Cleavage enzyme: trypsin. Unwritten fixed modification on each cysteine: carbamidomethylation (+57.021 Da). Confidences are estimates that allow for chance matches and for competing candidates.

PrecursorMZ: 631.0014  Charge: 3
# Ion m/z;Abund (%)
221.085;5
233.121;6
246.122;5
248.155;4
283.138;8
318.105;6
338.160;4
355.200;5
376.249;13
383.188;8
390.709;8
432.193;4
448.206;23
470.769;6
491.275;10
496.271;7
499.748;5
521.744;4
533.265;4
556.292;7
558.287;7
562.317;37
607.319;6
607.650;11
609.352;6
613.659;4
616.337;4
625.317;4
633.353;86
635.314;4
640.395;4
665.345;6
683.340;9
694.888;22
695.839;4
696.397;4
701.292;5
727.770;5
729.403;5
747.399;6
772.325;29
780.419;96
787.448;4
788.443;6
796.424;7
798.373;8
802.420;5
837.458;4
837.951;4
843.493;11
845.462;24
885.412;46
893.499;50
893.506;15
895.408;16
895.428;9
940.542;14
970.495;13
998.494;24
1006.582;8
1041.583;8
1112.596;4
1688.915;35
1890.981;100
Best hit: AMDGKPGDLLLFAADKTK
Estimated probability: 0.99
Monoisotopic mass: 1889.9921 Da; Mass error: -5.1 ppm; Intensity explained: 65%; Backbone bonds with an ion: 12 of 17; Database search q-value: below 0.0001; Order not fixed by the main ion series: G4-K5, P6-D8, K16-K18
Assignments: [(318.105, "b3"), (376.249, "y3"), (383.188, "internal PGDL"), (390.709, "y7²⁺"), (491.275, "y4"), (496.271, "internal PGDLL"), (499.748, "b10²⁺"), (556.292, "b11²⁺"), (562.317, "y5"), (607.319, "y17³⁺"), (607.650, "y17³⁺ isotope"), (633.353, "y6"), (665.345, "b13²⁺"), (694.888, "y13²⁺"), (772.325, "b8"), (780.419, "y7"), (787.448, "y15²⁺"), (885.412, "b9"), (893.506, "y8"), (970.495, "a10"), (998.494, "b10"), (1006.582, "y9"), (1688.915, "y16"), (1890.981, "parent")]